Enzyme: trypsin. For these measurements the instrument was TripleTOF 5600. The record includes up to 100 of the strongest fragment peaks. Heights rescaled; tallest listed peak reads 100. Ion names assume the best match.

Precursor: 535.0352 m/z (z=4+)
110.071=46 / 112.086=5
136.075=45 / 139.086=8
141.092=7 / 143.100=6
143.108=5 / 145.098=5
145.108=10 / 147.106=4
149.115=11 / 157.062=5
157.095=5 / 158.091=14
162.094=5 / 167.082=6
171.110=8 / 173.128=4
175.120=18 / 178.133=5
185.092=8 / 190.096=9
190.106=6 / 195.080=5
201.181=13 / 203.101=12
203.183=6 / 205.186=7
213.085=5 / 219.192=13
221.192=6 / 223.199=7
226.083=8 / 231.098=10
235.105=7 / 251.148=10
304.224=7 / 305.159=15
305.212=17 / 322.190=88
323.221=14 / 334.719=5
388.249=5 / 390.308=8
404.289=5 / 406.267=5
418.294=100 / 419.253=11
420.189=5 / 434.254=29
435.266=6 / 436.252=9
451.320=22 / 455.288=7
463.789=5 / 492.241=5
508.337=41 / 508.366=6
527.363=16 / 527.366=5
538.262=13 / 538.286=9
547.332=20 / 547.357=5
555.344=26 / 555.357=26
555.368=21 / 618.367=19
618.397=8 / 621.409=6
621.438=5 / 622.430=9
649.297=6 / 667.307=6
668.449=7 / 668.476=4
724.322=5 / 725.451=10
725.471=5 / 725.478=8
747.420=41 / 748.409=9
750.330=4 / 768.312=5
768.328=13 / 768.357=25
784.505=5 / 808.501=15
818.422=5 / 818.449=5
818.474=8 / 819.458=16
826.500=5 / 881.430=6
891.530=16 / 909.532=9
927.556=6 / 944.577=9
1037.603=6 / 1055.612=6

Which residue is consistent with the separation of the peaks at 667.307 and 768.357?
The gap is 101.050, which matches threonine (T), residue mass 101.048.

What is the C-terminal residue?
Arginine (R).

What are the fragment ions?
- y1 +R, 175.120
- y2 +F, 322.190
- y4 +TD, 538.262
- y5 +E, 667.307
- y6 +T, 768.357
- y7 +L, 881.430
- b1 +(itraq8)-L, 418.294
- b2 +H, 555.357
- b3 +L, 668.449
- b3²⁺, 334.719
- b4 +G, 725.451
- b5 +T, 826.500
- b6 +T, 927.556
- b7 +Q, 1055.612
- y1-NH3, 158.091
- y2-NH3, 305.159
- y3-NH3, 420.189
- y5-H2O, 649.297
- y6-H2O, 750.330
- b5-H2O, 808.501
- b6-H2O, 909.532
- b7-H2O, 1037.603
- a1, 390.308
- a2, 527.363
- immonium H, 110.071
- immonium R-NH3, 112.086
- cleaved tag, 305.212

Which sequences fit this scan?
  (itraq8)-LHLGTTQNSLTETDFR - 0.99

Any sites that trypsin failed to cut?
The peptide contains none.

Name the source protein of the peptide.
vesicle-fusing ATPase (VPS4B, A0ABI7X8V3), residues 375 to 390.